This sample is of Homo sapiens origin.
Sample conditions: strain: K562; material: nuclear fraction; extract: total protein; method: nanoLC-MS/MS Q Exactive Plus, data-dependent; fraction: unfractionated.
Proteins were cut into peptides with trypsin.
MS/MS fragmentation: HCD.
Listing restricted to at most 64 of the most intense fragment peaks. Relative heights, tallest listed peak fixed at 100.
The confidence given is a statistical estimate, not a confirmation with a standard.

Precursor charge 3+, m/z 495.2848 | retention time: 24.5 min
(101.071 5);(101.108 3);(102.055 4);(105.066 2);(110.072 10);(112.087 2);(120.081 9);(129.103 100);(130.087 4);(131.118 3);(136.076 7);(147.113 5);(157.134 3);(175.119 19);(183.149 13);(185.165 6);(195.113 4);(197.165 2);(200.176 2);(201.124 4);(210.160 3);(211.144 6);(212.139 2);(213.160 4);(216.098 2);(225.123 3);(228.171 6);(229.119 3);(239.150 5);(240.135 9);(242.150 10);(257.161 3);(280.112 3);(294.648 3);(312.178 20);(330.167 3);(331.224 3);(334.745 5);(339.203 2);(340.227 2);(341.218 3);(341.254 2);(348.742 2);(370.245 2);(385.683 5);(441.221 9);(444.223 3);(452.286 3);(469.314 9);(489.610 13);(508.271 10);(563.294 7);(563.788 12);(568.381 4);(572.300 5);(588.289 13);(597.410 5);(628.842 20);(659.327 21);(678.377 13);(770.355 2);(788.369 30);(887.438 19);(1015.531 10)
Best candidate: KVIQKVEAFEHR [firm, 99%]
Formula: C67H110N20O18
Calculated mass: 1482.8307 Da
Precursor mass error: +1.3 ppm
Explained intensity: 66%
Bond coverage: 11 of 11
Taxon: Homo sapiens
Measured neutral mass: 1482.833 Da
Order not fixed by the main ion series: none
What each peak is: 101.071 [Q immonium] | 101.108 [a1] | 102.055 [E immonium] | 110.072 [H immonium] | 112.087 [R-17 immonium] | 120.081 [F immonium] | 175.119 [y1] | 185.165 [int VI-28] | 200.176 [a2] | 201.124 [int VE-28] | 210.160 [b2-18] | 211.144 [b2-17] | 213.160 [int VI] | 228.171 [b2] | 229.119 [int VE] | 242.150 [int IQ] | 257.161 [int QK] | 294.648 [y4^2+] | 312.178 [y2] | 330.167 [y5^2+] | 340.227 [b6-17^2+] | 341.218 [int VIQ] | 341.254 [b3] | 348.742 [b6^2+] | 370.245 [int IQK] | 385.683 [y6-18^2+] | 441.221 [y3] | 444.223 [y7^2+] | 452.286 [b4-17] | 469.314 [b4] | 489.610 [parent-17^3+] | 508.271 [y8^2+] | 563.294 [y9-18^2+] | 563.788 [y9-17^2+] | 572.300 [y9^2+] | 588.289 [y4] | 597.410 [b5] | 628.842 [y10^2+] | 659.327 [y5] | 678.377 [y11^2+] | 770.355 [y6-18] | 788.369 [y6] | 887.438 [y7] | 1015.531 [y8]